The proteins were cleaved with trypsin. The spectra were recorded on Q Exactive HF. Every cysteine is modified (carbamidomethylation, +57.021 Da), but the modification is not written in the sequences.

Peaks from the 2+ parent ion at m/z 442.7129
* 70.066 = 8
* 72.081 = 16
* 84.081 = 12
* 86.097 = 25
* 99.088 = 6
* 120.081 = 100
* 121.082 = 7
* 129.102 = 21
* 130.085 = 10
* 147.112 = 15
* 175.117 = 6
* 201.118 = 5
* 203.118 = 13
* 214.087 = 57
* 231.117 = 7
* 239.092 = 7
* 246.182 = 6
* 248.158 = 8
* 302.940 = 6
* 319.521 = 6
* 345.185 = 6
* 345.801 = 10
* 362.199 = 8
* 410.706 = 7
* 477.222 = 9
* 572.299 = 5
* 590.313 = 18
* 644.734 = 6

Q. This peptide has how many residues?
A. The peptide has 7 residues.

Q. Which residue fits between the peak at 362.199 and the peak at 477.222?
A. Gap 115.023: aspartate (D), residue mass 115.027.

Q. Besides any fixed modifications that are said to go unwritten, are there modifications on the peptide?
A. Modified: yes (oxidation on M2).

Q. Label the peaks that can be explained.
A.
immonium F: 120.081
immonium L/I: 86.097
y1-H2O: 129.102
y5: 590.313
y1: 147.112
immonium K-NH3: 84.081
y1-NH3: 130.085
y4: 477.222
y2: 248.158
y3: 362.199
immonium F iso1: 121.082
y5-H2O: 572.299

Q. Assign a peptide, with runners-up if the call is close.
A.
1) FM(+15.99)LDNTK (99%)

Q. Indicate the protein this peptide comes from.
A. Elongation factor Ts (tsf, P0A3B7), residues 276 to 282.

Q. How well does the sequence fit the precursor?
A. Calc. m/z 442.7128, error +0.3 ppm.

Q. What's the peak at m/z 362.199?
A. The signal at m/z 362.199 is annotated y3: the last 3 residues (NTK), charge 1+.

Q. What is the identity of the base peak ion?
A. The ion at m/z 120.081 is immonium F, corresponding to the immonium ion of phenylalanine.